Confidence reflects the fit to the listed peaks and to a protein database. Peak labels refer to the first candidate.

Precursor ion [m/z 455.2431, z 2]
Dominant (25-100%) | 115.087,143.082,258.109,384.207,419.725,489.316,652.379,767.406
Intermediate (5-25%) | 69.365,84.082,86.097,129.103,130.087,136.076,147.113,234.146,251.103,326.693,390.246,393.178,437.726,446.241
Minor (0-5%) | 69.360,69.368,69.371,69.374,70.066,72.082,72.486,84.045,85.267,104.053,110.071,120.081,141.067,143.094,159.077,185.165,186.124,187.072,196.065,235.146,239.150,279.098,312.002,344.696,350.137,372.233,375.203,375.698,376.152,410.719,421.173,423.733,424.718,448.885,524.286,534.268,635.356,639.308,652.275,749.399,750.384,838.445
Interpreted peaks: 147.113 (y1 +K); 234.146 (y2 +S); 390.246 (y3 +R); 489.316 (y4 +V); 652.379 (y5 +Y); 326.693 (y5^2); 767.406 (y6 +D); 384.207 (y6^2); 838.445 (y7 +A); 419.725 (y7^2); 143.082 (b2 +AA); 258.109 (b3 +D); 421.173 (b4 +Y); 129.103 (y1-H2O); 130.087 (y1-NH3); 372.233 (y3-H2O); 635.356 (y5-NH3); 749.399 (y6-H2O); 750.384 (y6-NH3); 375.203 (y6-H2O^2); 375.698 (y6-NH3^2); 410.719 (y7-H2O^2); 115.087 (a2); 393.178 (a4); 446.241 (precursor-H2O^2); 159.077 (internal AD-CO); 187.072 (internal AD); 251.103 (internal DY-CO); 279.098 (internal DY); 350.137 (internal ADY); 534.268 (internal DYVR); 72.082 (immonium V); 84.082 (immonium K-NH3); 136.076 (immonium Y)
Interpretation: AADYVRSK [confident]
Mods: none; Chemical formula: C39H64N12O13; Error: +0.1 ppm; Backbone bonds with an ion: 7 of 7; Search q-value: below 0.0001; Precursor neutral mass: 908.472 Da

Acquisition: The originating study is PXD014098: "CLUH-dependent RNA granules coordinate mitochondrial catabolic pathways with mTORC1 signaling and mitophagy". Sample from Mus musculus. Cleaved with trypsin. Which instrument and fragmentation? Q Exactive and HCD.